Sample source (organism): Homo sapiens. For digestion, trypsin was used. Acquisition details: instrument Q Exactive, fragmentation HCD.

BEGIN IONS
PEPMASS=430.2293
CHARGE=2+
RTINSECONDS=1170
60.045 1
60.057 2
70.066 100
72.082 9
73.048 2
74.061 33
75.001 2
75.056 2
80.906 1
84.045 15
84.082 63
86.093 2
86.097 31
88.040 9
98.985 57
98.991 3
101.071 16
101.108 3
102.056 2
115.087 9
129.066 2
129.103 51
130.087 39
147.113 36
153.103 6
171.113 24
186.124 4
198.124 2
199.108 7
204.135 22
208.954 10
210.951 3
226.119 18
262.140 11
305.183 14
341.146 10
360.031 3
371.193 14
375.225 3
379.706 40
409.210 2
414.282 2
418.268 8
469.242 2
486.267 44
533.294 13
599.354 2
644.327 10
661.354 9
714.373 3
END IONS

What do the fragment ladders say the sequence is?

With a charge of 2+, the precursor at m/z 430.2293 amounts to 858.444 Da as a neutral molecule.

Reading from the C-terminal end, the y series starts at water plus a proton (19.018):
y1 147.113: +128.095 = K
y2 204.135: +57.022 = G
y3 305.183: +101.048 = T
y4 418.268: +113.085 = L/I
y5 533.294: +115.026 = D
y6 661.354: +128.060 = Q
What is left from the last y ion to MH+: 198.10 = a gap, perhaps P + T

What the steps support is [198.10 Da]QDLTGK; they leave the rest open. Each L may be isoleucine.

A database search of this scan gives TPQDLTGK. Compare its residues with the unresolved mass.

198.10 Da is TP, whose residues add up to 198.100.
Peptide mass: 858.445 Da (calculated).

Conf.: near certain
Marked peaks: immonium P (70.066) | a1+ (74.061) | immonium Q-NH3 (84.045) | immonium K-NH3 (84.082) | immonium L/I (86.097) | immonium D (88.040) | immonium Q (101.071) | immonium K (101.108) | y1-H2O+ (129.103) | y1-NH3+ (130.087) | y1+ (147.113) | a2+ (171.113) | y2-H2O+ (186.124) | PQ-CO internal (198.124) | b2+ (199.108) | y2+ (204.135) | PQ internal (226.119) | y3+ (305.183) | PQD internal (341.146) | y7-NH3++ (371.193) | y7++ (379.706) | y4+ (418.268) | y5+ (533.294) | y6-NH3+ (644.327) | y6+ (661.354)